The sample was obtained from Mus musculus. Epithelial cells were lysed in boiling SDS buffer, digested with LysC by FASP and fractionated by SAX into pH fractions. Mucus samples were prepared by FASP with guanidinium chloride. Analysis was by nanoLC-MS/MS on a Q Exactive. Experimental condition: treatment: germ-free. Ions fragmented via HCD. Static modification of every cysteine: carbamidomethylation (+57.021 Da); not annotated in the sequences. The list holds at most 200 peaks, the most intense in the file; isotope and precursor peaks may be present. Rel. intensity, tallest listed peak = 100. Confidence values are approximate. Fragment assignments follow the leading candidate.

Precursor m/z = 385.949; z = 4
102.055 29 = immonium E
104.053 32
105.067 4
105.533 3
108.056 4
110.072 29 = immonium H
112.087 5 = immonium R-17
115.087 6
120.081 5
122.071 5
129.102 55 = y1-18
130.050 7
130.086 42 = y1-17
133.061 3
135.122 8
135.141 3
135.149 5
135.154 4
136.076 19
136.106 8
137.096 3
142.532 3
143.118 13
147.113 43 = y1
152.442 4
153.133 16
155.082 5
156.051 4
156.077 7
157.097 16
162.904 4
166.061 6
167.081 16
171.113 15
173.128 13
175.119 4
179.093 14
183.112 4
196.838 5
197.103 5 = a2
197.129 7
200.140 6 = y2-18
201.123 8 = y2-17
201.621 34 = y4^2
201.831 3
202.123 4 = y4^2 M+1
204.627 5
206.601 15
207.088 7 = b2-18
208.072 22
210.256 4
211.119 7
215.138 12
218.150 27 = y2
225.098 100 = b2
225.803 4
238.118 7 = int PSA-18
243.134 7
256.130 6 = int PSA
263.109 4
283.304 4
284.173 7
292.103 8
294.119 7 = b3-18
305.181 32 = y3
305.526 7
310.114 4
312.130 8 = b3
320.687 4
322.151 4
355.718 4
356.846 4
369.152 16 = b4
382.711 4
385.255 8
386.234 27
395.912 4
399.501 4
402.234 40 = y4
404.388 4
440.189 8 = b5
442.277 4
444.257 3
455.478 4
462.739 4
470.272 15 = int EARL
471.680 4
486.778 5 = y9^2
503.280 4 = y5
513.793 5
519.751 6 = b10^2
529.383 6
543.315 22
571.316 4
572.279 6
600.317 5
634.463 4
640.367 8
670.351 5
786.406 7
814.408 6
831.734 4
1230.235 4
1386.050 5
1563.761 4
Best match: SHSGAEARLETPSAK
Assignment confidence: 0.99
Mods: none | Formula: C63H105N21O24 | Calculated monoisotopic mass: 1539.7641 Da | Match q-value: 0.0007 | From protein: Long-chain specific acyl-CoA dehydrogenase, mitochondrial (Acadl, P51174) | Position in protein: 28-42 | Taxon: Mus musculus | Cleavage: one end was not made by the enzyme | Residues whose order the peaks leave open: S1-H2, A7-E10